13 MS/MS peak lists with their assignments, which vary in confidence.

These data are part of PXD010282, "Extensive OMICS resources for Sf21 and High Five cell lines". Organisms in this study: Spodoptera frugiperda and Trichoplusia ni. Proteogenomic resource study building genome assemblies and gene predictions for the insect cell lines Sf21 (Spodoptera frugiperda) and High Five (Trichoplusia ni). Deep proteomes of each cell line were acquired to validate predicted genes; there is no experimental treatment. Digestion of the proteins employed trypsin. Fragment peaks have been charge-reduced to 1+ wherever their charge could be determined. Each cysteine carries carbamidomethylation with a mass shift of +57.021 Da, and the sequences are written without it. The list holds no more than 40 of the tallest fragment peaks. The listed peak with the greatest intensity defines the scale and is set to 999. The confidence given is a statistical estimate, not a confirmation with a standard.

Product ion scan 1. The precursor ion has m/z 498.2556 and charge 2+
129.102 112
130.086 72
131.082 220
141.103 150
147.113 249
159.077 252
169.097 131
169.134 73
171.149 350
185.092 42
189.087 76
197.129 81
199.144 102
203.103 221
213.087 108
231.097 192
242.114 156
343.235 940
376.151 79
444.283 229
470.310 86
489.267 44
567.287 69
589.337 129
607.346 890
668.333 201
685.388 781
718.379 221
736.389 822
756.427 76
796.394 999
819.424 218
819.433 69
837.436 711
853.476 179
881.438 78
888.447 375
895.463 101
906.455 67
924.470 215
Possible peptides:
#1 ASTEYTPVK: high
Mass error: -0.5 ppm; Protein: Uncharacterized protein LOC113508942 isoform X1 (LOC113508942, A0A7E5X5Q3); Organism: Trichoplusia ni
Fragment assignments: y1-H2O 129.102; y1-NH3 130.086; a2 131.082; y1 147.113; b2 159.077; int(PV-CO) 169.134; int(ST) 189.087; int(PV) 197.129; int(TE-CO) 203.103; int(TE-H2O) 213.087; int(TE) 231.097; b3-H2O 242.114; y3 343.235; y4 444.283; y5-H2O 589.337; y5 607.346; y6-H2O 718.379; y6 736.389; y7-H2O 819.424; y7 837.436; y8-H2O 906.455; y8 924.470

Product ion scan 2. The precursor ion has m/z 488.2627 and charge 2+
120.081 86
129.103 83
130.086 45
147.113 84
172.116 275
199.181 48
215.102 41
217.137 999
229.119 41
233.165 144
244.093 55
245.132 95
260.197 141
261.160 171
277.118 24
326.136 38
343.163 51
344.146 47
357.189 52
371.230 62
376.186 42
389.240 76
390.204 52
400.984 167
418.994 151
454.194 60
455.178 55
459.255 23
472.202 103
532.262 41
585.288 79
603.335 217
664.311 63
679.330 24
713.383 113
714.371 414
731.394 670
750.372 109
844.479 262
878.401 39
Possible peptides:
#1 MIQDVELK: high
Mass error: +0.2 ppm; Protein: glutamate synthase (NADH) (LOC113502498, A0A7E5WIC2); Organism: Trichoplusia ni
Fragment assignments: y1-H2O 129.103; y1-NH3 130.086; y1 147.113; int(DV) 215.102; a2 217.137; int(VE) 229.119; int(QD) 244.093; b2 245.132; y2 260.197; int(DVE-H2O) 326.136; int(QDV) 343.163; int(DVE) 344.146; y3-H2O 371.230; y3 389.240; int(QDVE) 472.202; y5 603.335; y6-H2O 713.383; y6-NH3 714.371; y6 731.394; y7 844.479

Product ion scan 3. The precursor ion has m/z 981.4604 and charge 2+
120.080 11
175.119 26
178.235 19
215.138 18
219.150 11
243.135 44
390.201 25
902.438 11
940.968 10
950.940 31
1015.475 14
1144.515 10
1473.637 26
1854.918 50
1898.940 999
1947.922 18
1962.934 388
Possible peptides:
#1 LEFVSNQEFTESEFQK: fairly high
Mass error: +0.4 ppm
Fragment assignments: immonium F 120.080; a2 215.138; b2 243.135; b3 390.201; y8 1015.475; y9 1144.515; y12 1473.637

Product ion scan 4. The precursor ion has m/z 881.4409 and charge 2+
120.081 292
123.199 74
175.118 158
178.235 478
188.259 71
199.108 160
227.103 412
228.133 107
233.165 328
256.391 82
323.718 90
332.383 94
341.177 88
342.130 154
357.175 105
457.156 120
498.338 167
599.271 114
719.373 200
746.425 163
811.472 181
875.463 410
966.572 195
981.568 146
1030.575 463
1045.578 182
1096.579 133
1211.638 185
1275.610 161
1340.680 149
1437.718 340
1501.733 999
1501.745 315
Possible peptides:
#1 LFPEDDGIEM[Oxidation]TPILR: high
Mass error: +1.0 ppm; Protein: YTH domain-containing protein 1 (LOC113495739, A0A7E5VQ91); Organism: Trichoplusia ni
Fragment assignments: immonium F 120.081; y1 175.118; a2 233.165; int(PED) 342.130; int(PEDD) 457.156; y4 498.338; y6 746.425; y7 875.463; y9-CH4SO 981.568; y9 1045.578; y11 1275.610; y13-CH4SO 1437.718; y13 1501.733

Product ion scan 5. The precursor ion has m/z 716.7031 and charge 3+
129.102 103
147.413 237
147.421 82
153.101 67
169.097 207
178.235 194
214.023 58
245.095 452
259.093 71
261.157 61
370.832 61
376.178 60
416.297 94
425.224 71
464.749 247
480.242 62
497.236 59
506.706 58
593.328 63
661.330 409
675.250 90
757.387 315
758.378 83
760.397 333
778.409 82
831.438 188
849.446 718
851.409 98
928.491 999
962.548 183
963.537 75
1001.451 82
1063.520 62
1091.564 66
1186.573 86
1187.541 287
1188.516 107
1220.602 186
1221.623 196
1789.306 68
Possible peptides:
#1 GPSKPPVDAIEEPAVGNNAASK: fairly high
Mass error: +0.7 ppm; Protein: alpha-1,2-Mannosidase (LOC113500731, A0A7E5W9V0); Organism: Trichoplusia ni
Fragment assignments: y1-H2O 129.102; int(PA) 169.097; int(EE) 259.093; b9 2+ 425.224; y10 2+ 464.749; int(PPVDAI) 593.328; y7 661.330; y8 760.397; b8 778.409; y9 831.438; b9 849.446; y10 928.491; b10 962.548; b11 1091.564; y12 1186.573; b12 1220.602

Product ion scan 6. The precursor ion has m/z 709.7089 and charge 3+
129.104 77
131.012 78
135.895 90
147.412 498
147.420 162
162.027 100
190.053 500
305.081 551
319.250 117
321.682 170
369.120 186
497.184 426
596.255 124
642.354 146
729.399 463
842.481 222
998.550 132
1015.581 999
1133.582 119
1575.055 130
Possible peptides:
#1 LGQLLSLQDDAMISPELQR: low
Fragment assignments: y5 2+ 321.682; y5 642.354; y6 729.399; y7 842.481

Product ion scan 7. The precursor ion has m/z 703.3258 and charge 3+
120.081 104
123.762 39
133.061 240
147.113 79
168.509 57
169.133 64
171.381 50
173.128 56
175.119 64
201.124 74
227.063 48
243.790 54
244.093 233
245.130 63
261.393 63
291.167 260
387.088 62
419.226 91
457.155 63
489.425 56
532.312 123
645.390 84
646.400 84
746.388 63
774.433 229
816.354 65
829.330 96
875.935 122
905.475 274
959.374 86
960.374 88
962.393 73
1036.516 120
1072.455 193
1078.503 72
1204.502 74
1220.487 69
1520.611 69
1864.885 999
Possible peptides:
#1 DQDEEDRAIMMELLQSGK: high
Mass error: -0.3 ppm; Protein: Nuclear export mediator factor NEMF (LOC113504953, A0A7E5WRL0); Organism: Trichoplusia ni
Fragment assignments: y1 147.113; b2-NH3 227.063; b2 244.093; y3 291.167; y4 419.226; y5 532.312; y6 645.390; y13 2+ 746.388; y7 774.433; y8 905.475; b8 959.374; b8 isotope 960.374; y9 1036.516; b9 1072.455; y16 1864.885

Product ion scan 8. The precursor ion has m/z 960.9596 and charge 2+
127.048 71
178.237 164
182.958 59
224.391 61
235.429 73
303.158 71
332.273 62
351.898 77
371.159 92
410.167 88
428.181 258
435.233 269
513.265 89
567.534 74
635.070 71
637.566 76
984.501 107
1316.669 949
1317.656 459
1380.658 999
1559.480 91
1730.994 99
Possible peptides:
#1 GPTGDIPNNATTM[Oxidation]TVPYR: low
Fragment assignments: int(PTGD) 371.159; b5-H2O 410.167; b5 428.181; y3 435.233; y8 984.501; y12 1380.658

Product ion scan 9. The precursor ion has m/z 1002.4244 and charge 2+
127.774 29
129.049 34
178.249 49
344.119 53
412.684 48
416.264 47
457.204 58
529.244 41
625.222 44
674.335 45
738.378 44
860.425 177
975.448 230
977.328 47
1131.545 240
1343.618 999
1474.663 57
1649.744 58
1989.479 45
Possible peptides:
#1 GNEGGDMPDGVDWEEQLR: fairly high
Mass error: +0.8 ppm; Protein: Chromatin-remodeling ATPase INO80 (LOC113499600, A0A7E5W5J5); Organism: Trichoplusia ni
Fragment assignments: y3 416.264; y5 674.335; y6 860.425; y7 975.448; y9 1131.545; y11 1343.618; y12 1474.663

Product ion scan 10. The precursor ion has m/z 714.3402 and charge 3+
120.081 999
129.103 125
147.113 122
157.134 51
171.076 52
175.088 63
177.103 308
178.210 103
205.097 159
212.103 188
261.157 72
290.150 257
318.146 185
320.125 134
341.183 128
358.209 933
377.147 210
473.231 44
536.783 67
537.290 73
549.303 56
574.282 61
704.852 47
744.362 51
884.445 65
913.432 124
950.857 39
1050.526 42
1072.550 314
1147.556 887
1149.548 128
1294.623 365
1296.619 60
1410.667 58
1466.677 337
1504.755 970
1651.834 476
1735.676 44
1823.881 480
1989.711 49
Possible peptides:
#1 [Acetyl]-AGFGDFPGYNRPYALDPNK: high
Mass error: -1.2 ppm; Protein: Solute carrier family 25 member 46-like (LOC113503371, A0A7E5WK57); Organism: Trichoplusia ni
Fragment assignments: immonium F 120.081; y1-H2O 129.103; y1 147.113; b2 171.076; int(GF-CO) 177.103; int(GF) 205.097; int(PN) 212.103; y2 261.157; a3 290.150; b3 318.146; int(FGD) 320.125; y3-NH3 341.183; y3 358.209; int(GFGD) 377.147; y4 473.231; y9 2+ 537.290; y13-NH3 2+ 744.362; y13 1504.755; y14 1651.834; y16 1823.881

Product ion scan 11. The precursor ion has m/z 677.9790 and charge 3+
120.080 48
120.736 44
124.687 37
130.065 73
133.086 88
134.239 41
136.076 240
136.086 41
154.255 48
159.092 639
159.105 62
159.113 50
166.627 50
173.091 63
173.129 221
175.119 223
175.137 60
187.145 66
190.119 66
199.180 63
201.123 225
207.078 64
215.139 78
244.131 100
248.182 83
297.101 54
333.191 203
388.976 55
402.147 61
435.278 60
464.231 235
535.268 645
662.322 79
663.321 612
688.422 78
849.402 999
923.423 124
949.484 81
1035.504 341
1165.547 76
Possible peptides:
#1 SGVYSSWTESVWQAMSAR: fairly high
Mass error: -0.2 ppm; Protein: Nicastrin (LOC113492661, A0A7E5VCS3); Organism: Trichoplusia ni
Fragment assignments: immonium Y 136.076; immonium W 159.092; y1 175.119; b3 244.131; y3 333.191; y4 464.231; y5 535.268; y6 663.321; y7 849.402; y9 1035.504

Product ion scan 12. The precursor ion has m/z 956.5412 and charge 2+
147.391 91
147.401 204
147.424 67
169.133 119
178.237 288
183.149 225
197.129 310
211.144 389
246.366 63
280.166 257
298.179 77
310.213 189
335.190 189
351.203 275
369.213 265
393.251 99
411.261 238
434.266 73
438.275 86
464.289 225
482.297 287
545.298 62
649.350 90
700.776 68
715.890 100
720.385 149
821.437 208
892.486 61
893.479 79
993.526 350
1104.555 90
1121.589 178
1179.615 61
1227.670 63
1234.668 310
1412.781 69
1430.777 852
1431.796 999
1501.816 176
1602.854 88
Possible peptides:
#1 LPVTAPVLQTATASQVTSK: high
Mass error: +0.1 ppm; Protein: ATP-binding cassette sub-family F member 3 (LOC113504503, A0A7E5WR56); Organism: Trichoplusia ni
Fragment assignments: int(PV-CO) 169.133; a2 183.149; int(PV) 197.129; b2 211.144; b3 310.213; y3 335.190; int(PVTA) 369.213; b4-H2O 393.251; b4 411.261; y4 434.266; b5-H2O 464.289; b5 482.297; y5-NH3 545.298; y6 649.350; y14 2+ 715.890; y7 720.385; y8 821.437; y9 892.486; y10 993.526; y11-NH3 1104.555; y11 1121.589; y12 1234.668; y14-H2O 1412.781; y14 1430.777; y15 1501.816; y16 1602.854

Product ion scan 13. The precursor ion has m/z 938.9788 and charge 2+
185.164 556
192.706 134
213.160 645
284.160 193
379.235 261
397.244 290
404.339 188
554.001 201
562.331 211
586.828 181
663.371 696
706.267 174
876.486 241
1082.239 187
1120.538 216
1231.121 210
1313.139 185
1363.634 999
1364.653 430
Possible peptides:
#1 LVTTVNEDENVTNTLSK: fairly high
Mass error: +0.3 ppm; Protein: Rapamycin-insensitive companion of mTOR (LOC113494981, A0A7E5VM20); Organism: Trichoplusia ni
Fragment assignments: a2 185.164; b2 213.160; b4-H2O 397.244; y6 663.371; y8 876.486; y10 1120.538; y12 1363.634